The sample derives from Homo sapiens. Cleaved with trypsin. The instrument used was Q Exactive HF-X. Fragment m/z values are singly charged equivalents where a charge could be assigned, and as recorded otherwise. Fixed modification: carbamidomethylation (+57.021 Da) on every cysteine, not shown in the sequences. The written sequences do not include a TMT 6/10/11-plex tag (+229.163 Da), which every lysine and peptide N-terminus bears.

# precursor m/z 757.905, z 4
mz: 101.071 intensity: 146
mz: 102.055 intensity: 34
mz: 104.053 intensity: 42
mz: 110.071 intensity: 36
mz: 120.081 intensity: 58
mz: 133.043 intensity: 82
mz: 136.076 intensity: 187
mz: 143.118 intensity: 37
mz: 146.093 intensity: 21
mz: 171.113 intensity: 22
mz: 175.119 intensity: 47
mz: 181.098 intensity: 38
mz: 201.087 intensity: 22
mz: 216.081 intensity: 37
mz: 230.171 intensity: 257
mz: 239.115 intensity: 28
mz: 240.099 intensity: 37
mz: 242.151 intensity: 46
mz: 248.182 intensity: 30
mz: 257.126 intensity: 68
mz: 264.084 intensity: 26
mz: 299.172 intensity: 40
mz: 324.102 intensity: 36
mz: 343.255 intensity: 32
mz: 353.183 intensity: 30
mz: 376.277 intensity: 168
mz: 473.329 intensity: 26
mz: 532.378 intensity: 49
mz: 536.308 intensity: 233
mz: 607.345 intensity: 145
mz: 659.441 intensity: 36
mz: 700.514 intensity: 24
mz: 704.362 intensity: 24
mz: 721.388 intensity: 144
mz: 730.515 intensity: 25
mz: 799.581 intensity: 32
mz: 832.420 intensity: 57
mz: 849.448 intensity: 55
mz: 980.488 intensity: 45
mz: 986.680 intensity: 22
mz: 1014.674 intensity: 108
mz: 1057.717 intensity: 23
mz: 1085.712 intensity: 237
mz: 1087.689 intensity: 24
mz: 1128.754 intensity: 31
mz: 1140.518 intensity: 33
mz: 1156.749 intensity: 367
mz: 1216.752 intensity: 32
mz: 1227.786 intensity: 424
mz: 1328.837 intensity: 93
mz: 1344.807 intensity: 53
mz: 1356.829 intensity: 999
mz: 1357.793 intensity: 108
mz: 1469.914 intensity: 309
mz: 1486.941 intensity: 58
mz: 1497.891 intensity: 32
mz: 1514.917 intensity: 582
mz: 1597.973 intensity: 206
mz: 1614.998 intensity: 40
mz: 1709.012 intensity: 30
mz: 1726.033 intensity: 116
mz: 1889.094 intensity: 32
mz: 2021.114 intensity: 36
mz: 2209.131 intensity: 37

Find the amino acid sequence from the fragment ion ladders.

Precursor m/z 757.905, charge 4+, neutral mass 3027.591 Da.

The y-ion series, read from the C-terminus, with a start of 19.018 (water plus a proton):
y1 376.277: +357.259 = K(+229.16)
y2 536.308: +160.031 = C(+57.02)
y3 607.345: +71.037 = A
y4 721.388: +114.043 = N
y5 849.448: +128.060 = Q
y6 980.488: +131.040 = M
y7 1140.518: +160.030 = C(+57.02)
From the end of the y ladder to the whole peptide (MH+): 1888.08 = a gap, not read here

The b-ion series, read from the N-terminus, with a start of 1.007 (one proton):
b1 343.255: +342.248 = L/I with the terminal +229.16
b2 700.514: +357.259 = K(+229.16)
b3 799.581: +99.067 = V
b5 1014.674: +215.093 = a gap, perhaps N + T, or Q + S
b6 1085.712: +71.038 = A
b7 1156.749: +71.037 = A
b8 1227.786: +71.037 = A
b9 1356.829: +129.043 = E
b10 1469.914: +113.085 = L/I
b11 1597.973: +128.059 = Q
b12 1726.033: +128.060 = Q
b13 1889.094: +163.061 = Y

These steps get as far as LKV<gap 215.093>AAAELQQYCMQNACK, leaving the gaps open. L stands for leucine or isoleucine, which have the same mass.

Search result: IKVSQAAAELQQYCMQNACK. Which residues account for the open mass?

215.093 = SQ (calculated 215.091)
Calculated mass 3027.591 Da; observed 3027.591 Da.

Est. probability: 0.99
Peaks accounted for: 1356.829 [b9], 1227.786 [b8], 1156.749 [b7], 1469.914 [b10], 230.171 [intact tag], 1085.712 [b6], 536.308 [y2], 1597.973 [b11], 136.076 [imm(Y)], 376.277 [y1], 101.071 [imm(Q)], 607.345 [y3], 721.388 [y4], 1726.033 [b12], 1014.674 [b5], 1328.837 [a9], 133.043 [imm(C(cam))], 257.126 [int(QQ)], 832.420 [y5-NH3], 849.448 [y5], 242.151 [int(LQ)], 980.488 [y6], 104.053 [imm(M)], 324.102 [int(YC)], 102.055 [imm(E)], 1140.518 [y7], 799.581 [b3], 343.255 [b1], 1889.094 [b13], 1128.754 [a7], 1709.012 [b12-NH3], 704.362 [y4-NH3], 700.514 [b2], 1057.717 [a6], 201.087 [int(AE)], 986.680 [a5]